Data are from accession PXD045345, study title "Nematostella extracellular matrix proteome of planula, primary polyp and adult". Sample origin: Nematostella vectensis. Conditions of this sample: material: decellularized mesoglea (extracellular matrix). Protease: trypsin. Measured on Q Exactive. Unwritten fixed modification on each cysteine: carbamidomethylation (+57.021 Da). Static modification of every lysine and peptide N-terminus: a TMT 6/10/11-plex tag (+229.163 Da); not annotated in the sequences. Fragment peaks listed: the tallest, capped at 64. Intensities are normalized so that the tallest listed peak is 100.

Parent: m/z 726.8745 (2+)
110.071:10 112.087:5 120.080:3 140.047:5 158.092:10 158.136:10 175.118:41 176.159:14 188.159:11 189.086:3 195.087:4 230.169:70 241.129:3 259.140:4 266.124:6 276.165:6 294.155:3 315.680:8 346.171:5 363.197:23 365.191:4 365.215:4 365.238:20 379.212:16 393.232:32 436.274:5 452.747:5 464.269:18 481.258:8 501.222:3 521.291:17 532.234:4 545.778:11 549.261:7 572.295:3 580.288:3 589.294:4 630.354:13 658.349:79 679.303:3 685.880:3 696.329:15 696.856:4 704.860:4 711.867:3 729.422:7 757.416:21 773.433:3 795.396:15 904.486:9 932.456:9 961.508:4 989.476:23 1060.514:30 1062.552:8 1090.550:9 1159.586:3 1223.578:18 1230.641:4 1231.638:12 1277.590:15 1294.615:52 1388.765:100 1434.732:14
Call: YAGHVFGESTR
Conf.: 99%
Calculated mass: 1451.7360 Da
Precursor error: -1.1 ppm
Backbone bonds with an ion: 10 of 10
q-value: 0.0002
Protein: Alpha-macroglobulin receptor-binding domain-containing protein (NEMVEDRAFT_v1g11150, A7SSB9)
Residues: 357-367
Species: Nematostella vectensis
Measured neutral mass: 1451.734 Da
Ions assigned: H immonium (110.071) | R-NH3 immonium (112.087) | F immonium (120.080) | y1-NH3 (158.092) | y1 (175.118) | int. ST (189.086) | int. GH (195.087) | whole tag (230.169) | y2-NH3 (259.140) | int. AGH (266.124) | y2 (276.165) | int. GHV (294.155) | y3-NH3 (346.171) | y3 (363.197) | int. AGHV (365.191) | a1 (365.238) | b5(2+) (379.212) | b1 (393.232) | a2 (436.274) | b6(2+) (452.747) | b2 (464.269) | b7(2+) (481.258) | b3 (521.291) | y5-NH3 (532.234) | b8(2+) (545.778) | y5 (549.261) | b9-H2O(2+) (580.288) | b9(2+) (589.294) | a4 (630.354) | b4 (658.349) | y6-NH3 (679.303) | y6 (696.329) | a5 (729.422) | b5 (757.416) | y7 (795.396) | b6 (904.486) | y8 (932.456) | b7 (961.508) | y9 (989.476) | y10 (1060.514) | a8 (1062.552) | b8 (1090.550)